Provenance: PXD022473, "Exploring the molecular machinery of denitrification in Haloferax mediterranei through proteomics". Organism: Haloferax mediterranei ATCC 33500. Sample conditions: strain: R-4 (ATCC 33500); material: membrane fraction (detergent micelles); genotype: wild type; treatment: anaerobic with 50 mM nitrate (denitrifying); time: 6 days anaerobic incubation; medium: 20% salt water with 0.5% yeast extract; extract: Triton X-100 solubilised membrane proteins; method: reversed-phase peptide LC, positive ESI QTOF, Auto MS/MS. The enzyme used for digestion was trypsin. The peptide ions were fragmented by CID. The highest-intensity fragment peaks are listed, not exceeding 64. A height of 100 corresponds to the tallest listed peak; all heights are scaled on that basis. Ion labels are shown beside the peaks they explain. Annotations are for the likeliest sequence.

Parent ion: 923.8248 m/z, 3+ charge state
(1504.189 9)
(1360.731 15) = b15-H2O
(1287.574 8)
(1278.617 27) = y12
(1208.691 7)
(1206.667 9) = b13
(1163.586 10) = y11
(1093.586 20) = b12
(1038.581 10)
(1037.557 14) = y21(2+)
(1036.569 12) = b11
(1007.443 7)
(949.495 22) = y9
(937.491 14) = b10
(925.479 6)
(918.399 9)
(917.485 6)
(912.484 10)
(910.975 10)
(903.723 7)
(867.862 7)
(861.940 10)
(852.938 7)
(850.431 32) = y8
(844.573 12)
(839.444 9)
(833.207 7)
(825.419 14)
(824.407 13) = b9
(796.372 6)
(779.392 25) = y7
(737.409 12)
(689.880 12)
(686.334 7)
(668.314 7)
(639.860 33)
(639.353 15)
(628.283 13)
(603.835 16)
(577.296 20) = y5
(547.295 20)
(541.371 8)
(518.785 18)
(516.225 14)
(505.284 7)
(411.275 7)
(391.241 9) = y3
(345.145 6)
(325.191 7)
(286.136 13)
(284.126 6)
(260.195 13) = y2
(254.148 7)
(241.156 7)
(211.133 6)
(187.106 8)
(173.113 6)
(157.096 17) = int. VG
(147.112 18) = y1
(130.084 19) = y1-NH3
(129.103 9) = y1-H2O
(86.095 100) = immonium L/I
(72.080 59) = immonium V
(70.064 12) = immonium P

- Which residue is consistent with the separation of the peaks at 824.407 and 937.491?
  That is a gap of 113.084, so it matches leucine or isoleucine (L/I) (residue mass 113.084).

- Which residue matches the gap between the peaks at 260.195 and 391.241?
  The spacing of 131.046 matches methionine (M), whose residue mass is 131.040.

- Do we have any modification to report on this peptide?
  No, nothing to report.

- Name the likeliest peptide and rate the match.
  1. IPVVDDGGALVGIATLDDVVATTGEMLK [0.98]

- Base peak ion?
  That peak, m/z 86.095, is immonium L/I: the immonium ion of leucine or isoleucine.

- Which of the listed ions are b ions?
  b9, b10, b11, b12 and b13.

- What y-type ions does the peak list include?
  y1, y2, y3, y5, y7, y8, y9, y11, y12 and y21.

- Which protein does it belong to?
  CBS domain-containing protein (HFX_5231, I3RA03), residues 98 to 125.